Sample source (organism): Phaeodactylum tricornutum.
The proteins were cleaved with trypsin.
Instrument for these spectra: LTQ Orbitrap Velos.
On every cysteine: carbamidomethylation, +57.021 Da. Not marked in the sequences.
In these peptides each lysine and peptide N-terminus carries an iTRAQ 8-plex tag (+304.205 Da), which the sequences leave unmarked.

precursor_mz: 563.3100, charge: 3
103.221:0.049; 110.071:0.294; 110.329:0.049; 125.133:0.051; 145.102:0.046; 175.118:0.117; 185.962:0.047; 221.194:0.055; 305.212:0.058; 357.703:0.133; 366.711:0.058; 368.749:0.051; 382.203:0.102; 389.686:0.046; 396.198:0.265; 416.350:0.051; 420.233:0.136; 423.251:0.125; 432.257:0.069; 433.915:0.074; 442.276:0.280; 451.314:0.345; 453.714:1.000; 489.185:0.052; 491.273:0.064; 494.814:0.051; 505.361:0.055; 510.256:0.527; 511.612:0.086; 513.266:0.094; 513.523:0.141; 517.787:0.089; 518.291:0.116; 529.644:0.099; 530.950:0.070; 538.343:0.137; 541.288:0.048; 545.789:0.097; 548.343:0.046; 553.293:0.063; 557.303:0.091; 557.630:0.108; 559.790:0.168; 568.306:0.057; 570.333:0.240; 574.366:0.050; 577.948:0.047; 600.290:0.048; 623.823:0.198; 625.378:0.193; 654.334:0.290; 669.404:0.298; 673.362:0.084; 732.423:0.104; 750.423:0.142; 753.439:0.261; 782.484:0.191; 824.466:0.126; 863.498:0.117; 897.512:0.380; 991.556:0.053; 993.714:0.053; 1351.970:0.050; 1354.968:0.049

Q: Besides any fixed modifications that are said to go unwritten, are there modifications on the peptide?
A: No reportable modification.

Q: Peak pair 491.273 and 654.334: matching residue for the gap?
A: Observed 163.061, residue mass 163.063, matched to tyrosine (Y).

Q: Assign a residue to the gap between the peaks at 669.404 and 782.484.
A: The gap amounts to 113.080; the matching residue is leucine or isoleucine (L/I) at residue mass 113.084.

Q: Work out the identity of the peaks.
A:
ion	m/z
y1 +R	175.118
y4 +PAV	442.276
y5 +Q	570.333
y6 +V	669.404
y7 +L	782.484
y8 +D	897.512
y9 2+ +H	517.787
b1 +D	420.233
b2 +A	491.273
b3 +Y	654.334
b4 2+ +H	396.198
b5 2+ +D	453.714
b6 2+ +L	510.256
b7 2+ +V	559.790
b8 2+ +Q	623.823
prec-H2O 3+	557.303
prec-NH3 3+	557.630
H immonium	110.071
cleaved tag	305.212
y9 2+ isotope	518.291

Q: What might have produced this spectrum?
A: DAYHDLVQPAVR
How sure: 0.99